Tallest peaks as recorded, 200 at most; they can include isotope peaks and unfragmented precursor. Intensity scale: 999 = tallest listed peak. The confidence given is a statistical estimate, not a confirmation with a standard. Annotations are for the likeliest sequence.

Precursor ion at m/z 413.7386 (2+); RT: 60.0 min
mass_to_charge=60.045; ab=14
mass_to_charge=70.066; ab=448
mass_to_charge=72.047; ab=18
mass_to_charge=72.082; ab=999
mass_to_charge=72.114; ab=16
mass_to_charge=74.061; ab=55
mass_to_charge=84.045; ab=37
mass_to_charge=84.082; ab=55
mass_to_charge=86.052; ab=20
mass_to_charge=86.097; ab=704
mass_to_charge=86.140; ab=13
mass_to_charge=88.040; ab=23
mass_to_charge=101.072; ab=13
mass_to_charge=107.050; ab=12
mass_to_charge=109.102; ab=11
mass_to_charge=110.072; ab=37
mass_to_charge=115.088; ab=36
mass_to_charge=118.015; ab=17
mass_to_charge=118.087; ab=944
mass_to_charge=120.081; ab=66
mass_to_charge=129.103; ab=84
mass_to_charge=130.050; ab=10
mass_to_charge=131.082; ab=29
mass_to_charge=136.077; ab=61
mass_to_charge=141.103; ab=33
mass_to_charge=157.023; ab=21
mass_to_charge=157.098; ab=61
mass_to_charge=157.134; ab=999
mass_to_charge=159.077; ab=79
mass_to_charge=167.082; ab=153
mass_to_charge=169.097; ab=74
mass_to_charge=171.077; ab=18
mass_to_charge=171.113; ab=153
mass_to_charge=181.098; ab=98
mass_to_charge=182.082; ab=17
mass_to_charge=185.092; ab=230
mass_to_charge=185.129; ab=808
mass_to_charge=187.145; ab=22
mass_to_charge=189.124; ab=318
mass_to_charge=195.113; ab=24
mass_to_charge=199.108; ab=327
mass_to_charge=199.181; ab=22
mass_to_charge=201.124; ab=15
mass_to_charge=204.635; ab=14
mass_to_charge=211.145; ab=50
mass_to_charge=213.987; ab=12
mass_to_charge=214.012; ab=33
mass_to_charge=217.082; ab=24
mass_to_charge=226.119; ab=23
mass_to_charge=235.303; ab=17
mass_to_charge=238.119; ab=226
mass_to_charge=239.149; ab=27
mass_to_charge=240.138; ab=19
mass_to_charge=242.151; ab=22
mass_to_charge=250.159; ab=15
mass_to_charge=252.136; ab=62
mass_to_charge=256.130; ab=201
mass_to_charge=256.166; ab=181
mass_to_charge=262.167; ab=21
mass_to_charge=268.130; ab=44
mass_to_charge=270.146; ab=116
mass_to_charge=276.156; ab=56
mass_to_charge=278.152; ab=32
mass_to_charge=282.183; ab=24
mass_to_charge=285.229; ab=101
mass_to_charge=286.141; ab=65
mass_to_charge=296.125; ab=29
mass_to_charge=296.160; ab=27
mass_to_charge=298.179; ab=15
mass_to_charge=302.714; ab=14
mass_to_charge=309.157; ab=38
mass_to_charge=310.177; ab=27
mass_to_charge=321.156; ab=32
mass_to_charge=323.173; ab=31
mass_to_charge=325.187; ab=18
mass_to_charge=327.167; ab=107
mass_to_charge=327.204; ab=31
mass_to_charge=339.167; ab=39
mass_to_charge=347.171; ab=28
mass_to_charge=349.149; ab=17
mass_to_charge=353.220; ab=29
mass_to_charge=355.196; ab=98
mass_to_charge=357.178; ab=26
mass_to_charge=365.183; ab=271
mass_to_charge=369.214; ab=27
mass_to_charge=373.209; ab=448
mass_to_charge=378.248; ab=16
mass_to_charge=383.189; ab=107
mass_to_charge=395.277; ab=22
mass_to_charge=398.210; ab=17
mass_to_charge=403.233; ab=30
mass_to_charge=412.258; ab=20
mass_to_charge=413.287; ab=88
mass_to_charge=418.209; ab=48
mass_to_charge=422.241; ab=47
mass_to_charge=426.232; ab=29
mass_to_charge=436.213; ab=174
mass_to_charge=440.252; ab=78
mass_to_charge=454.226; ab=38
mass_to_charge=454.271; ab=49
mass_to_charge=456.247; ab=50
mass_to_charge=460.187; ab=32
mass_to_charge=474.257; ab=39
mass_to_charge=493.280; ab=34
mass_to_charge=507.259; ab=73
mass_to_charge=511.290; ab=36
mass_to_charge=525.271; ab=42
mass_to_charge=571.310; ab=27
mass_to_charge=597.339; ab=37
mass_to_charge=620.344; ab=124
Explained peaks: 118.087 y(1)+, 189.124 y(2)+, 276.156 y(3)+, 373.209 y(4)+, 474.257 y(5)+, 571.310 y(6)+, 185.129 b(2)+, 256.166 b(3)+, 353.220 b(4)+, 454.271 b(5)+, 171.113 y(2)-H2O+, 355.196 y(4)-H2O+, 456.247 y(5)-H2O+, 620.344 b(7)-H2O+, 157.134 a(2)+, 131.082 int SA-CO, 141.103 int AP-CO, 157.098 int PS-CO, 159.077 int SA, 167.082 int PS-H2O, 169.097 int AP, 181.098 int PT-H2O, 185.092 int PS, 199.108 int PT, 238.119 int PSA-H2O, 252.136 int APT-H2O, 256.130 int PSA, 268.130 int TPS-H2O, 270.146 int APT, 278.152 int PTP-H2O, 282.183 int LAP, 286.141 int TPS, 296.160 int PTP, 357.178 int TPSA, 60.045 Imm-S, 70.066 Imm-P, 72.082 Imm-V, 74.061 Imm-T, 86.097 Imm-L/I
ID: ALAPTPSAV, probability 0.99
Mods: none; Chemical formula: C37H63N9O12; Theoretical neutral mass: 825.4596 Da; Precursor mass error: +3.7 ppm; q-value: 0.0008; Protein: Inactive phospholipase C-like protein 2 (PLCL2, Q9UPR0); Protein's organism: Homo sapiens; Neutral mass: 825.463 Da; Residues the ladder does not order: A1-L2

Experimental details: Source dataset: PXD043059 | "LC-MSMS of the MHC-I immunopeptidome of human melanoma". Source species: Homo sapiens. Sample conditions: extract: MHC class I immunoprecipitated peptides. The peptides went into the measurement without being digested by a protease. Mass spectrometer used: orbitrap.